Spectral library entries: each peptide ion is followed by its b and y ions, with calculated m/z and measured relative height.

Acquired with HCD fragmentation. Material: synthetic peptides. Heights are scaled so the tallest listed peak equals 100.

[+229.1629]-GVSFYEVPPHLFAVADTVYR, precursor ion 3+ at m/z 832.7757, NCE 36
175.119 (15) <y1>
386.260 (13) <b2>
473.292 (18) <b3>
538.298 (29) <y4>
620.361 (23) <b4>
646.343 (10) <y11++>
671.853 (6) <b10++>
694.870 (5) <y12++>
724.362 (5) <y6>
728.395 (4) <b11++>
743.396 (40) <y13++>
783.424 (23) <b5>
823.431 (14) <y7>
894.468 (18) <y8>
912.466 (100) <b6>
1011.535 (59) <b7>
1041.536 (48) <y9>
1154.620 (28) <y10>
1291.679 (14) <y11>
1388.732 (19) <y12>
1485.785 (11) <y13>

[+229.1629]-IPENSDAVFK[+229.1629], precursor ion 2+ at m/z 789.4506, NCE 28
343.254 (100) <b1>
376.276 (12) <y1>
440.307 (1) <b2>
523.344 (18) <y2>
569.350 (4) <b3>
618.327 (19) <y9++>
622.413 (5) <y3>
683.393 (2) <b4>
693.450 (21) <y4>
770.425 (1) <b5>
808.477 (3) <y5>
885.452 (10) <b6>
895.509 (3) <y6>
956.489 (2) <b7>
1009.552 (4) <y7>
1055.557 (3) <b8>
1202.625 (2) <b9>
1235.647 (44) <y9>

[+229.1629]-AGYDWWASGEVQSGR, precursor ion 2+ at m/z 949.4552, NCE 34
175.119 (11) <y1>
232.140 (4) <y2>
301.207 (19) <b1>
319.172 (7) <y3>
358.229 (10) <b2>
447.231 (4) <y4>
521.292 (13) <b3>
546.299 (18) <y5>
636.319 (100) <b4>
675.342 (3) <y6>
732.363 (8) <y7>
819.396 (17) <y8>
822.398 (22) <b5>
890.433 (22) <y9>
1008.478 (16) <b6>
1076.512 (19) <y10>
1079.515 (14) <b7>
1166.547 (6) <b8>
1262.591 (59) <y11>
1352.611 (14) <b10>
1377.618 (8) <y12>
1451.679 (6) <b11>
1579.738 (2) <b12>
1597.703 (7) <y14>
1723.791 (3) <b14>

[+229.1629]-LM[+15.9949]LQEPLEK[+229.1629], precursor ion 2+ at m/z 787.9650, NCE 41
343.254 (77) <b1>
376.276 (73) <y1>
490.290 (17) <b2>
505.318 (35) <y2>
603.374 (4) <b3>
618.402 (10) <y3>
715.455 (100) <y4>
731.432 (7) <b4>
844.498 (14) <y5>
860.475 (4) <b5>
972.556 (6) <y6>
1085.640 (6) <y7>

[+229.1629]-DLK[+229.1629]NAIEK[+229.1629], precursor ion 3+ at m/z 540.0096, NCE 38
345.197 (75) <b1>
376.276 (56) <y1>
408.273 (28) <b3++>
458.281 (22) <b2>
465.295 (50) <b4++>
500.813 (100) <b5++>
505.318 (94) <y2>
557.355 (47) <b6++>
580.874 (22) <y6++>
618.402 (50) <y3>
621.877 (53) <b7++>
637.416 (94) <y7++>
689.440 (31) <y4>
803.482 (28) <y5>

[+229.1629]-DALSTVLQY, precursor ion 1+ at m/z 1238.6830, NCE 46
182.081 (1) <y1>
345.197 (100) <b1>
416.234 (68) <b2>
529.318 (40) <b3>
616.350 (29) <b4>
717.398 (5) <b5>

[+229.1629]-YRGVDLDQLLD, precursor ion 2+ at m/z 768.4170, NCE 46
247.129 (4) <y2>
393.234 (14) <b1>
410.729 (80) <b5++>
467.271 (6) <b6++>
524.785 (100) <b7++>
549.335 (7) <b2>
588.814 (13) <b8++>
606.356 (2) <b3>
705.424 (5) <b4>
820.451 (51) <b5>
933.536 (9) <b6>
1048.562 (70) <b7>
1176.621 (9) <b8>

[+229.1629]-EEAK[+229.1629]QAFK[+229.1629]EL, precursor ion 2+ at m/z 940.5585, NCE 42
359.213 (80) <b1>
488.255 (89) <b2>
522.808 (17) <b5++>
558.327 (25) <b6++>
559.292 (52) <b3>
618.402 (62) <y3>
696.934 (15) <y8++>
761.456 (22) <y9++>
765.471 (67) <y4>
810.490 (80) <b8++>
836.508 (52) <y5>
875.011 (23) <b9++>
916.550 (84) <b4>
964.567 (37) <y6>
1044.609 (100) <b5>
1115.646 (61) <b6>
1262.714 (34) <b7>
1392.861 (11) <y8>

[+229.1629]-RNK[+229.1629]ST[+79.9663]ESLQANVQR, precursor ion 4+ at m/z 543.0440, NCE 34
175.119 (38) <y1>
303.178 (17) <y2>
315.540 (9) <b4+++>
402.246 (22) <y3>
447.902 (18) <b7+++>
516.289 (58) <y4>
528.283 (29) <b9+++>
551.962 (14) <b10+++>
587.326 (100) <y5>
589.977 (6) <b11+++>
715.385 (60) <y6>
828.469 (17) <y7>
884.461 (7) <b11++>
915.501 (20) <y8>
1044.543 (8) <y9>